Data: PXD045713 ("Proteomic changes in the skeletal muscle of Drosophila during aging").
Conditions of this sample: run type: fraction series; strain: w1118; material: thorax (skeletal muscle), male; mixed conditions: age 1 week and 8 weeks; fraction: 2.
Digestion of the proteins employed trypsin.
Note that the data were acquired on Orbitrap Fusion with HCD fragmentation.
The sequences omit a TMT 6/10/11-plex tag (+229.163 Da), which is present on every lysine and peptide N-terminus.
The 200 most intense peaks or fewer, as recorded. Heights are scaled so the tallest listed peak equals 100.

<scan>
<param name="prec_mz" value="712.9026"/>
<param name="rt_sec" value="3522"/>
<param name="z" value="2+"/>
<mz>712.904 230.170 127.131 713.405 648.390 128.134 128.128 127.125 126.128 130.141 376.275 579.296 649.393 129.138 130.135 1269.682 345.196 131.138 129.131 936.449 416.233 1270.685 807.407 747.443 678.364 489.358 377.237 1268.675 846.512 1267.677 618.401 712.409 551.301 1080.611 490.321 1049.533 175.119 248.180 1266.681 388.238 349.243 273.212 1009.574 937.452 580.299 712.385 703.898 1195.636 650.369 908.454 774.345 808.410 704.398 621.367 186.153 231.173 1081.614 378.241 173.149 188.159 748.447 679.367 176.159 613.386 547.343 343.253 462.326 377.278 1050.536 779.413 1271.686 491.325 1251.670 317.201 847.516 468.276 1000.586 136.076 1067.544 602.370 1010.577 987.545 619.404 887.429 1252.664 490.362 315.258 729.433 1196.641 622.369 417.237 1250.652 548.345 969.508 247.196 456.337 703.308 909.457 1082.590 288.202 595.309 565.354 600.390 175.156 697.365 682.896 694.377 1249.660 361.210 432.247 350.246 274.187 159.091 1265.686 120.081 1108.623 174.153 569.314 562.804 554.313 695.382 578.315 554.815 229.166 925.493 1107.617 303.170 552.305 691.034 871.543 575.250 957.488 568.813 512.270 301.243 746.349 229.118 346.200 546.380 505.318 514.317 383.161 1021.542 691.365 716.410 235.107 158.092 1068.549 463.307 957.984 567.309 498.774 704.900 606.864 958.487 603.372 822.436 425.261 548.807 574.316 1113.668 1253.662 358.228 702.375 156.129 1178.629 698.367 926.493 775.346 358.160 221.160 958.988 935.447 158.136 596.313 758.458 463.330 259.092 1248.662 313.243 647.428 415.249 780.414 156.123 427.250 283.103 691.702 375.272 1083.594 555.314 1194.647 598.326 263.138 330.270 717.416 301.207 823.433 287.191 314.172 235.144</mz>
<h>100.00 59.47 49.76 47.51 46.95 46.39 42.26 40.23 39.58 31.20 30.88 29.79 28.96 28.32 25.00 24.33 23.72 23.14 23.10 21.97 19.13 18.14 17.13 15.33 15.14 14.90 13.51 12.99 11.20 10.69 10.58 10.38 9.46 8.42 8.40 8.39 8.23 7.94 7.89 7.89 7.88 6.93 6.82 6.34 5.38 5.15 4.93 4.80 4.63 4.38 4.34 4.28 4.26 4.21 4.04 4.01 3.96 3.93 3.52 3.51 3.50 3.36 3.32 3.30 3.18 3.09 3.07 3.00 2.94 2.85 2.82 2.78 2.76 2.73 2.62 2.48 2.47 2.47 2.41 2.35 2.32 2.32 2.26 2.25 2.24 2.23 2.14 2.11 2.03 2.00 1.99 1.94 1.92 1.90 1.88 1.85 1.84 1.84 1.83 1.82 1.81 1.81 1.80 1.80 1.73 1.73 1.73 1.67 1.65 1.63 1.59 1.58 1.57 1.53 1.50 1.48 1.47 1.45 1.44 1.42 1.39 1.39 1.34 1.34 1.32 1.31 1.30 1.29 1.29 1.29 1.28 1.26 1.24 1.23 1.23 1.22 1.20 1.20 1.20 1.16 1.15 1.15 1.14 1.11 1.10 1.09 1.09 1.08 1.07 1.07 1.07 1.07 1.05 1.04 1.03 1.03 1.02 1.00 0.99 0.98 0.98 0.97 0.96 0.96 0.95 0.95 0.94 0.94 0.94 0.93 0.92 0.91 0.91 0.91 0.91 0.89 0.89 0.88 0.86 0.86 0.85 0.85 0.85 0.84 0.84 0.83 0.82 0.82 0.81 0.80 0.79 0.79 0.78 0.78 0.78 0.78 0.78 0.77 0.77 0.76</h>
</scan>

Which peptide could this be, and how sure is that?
{"DAYVEELK": "secure"}

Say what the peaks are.
712.904: precursor^2+
230.170: cleaved tag
127.131: reporter ion
713.405: precursor^2+ isotope
128.134: reporter ion
128.128: reporter ion
127.125: reporter ion
126.128: reporter ion
130.141: reporter ion
376.275: y1
579.296: b3
129.138: reporter ion
130.135: reporter ion
345.196: b1
131.138: reporter ion
129.131: reporter ion
936.449: b6
416.233: b2
807.407: b5
747.443: y4
678.364: b4
489.358: y2
846.512: y5
618.401: y3
551.301: a3
1080.611: y7
1049.533: b7
388.238: a2
1009.574: y6
937.452: b6 isotope
580.299: b3 isotope
703.898: precursor-18^2+
650.369: a4
908.454: a6
808.410: b5 isotope
704.398: precursor-18^2+ isotope
231.173: cleaved tag isotope
1081.614: y7 isotope
748.447: y4 isotope
679.367: b4 isotope
377.278: y1 isotope
1050.536: b7 isotope
779.413: a5
317.201: a1
847.516: y5 isotope
136.076: imm(Y)
1010.577: y6 isotope
619.404: y3 isotope
490.362: y2 isotope
729.433: y4-18
417.237: b2 isotope
909.457: a6 isotope
600.390: y3-18
552.305: a3 isotope
229.118: int VE
346.200: b1 isotope
1021.542: a7
235.107: int AY
704.900: precursor-18^2+ 2nd isotope
358.160: int VEE
259.092: int EE
415.249: y5-17^2+
780.414: a5 isotope
263.138: int YV
235.144: int YV-28

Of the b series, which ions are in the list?
b1, b2, b3, b4, b5, b6 and b7.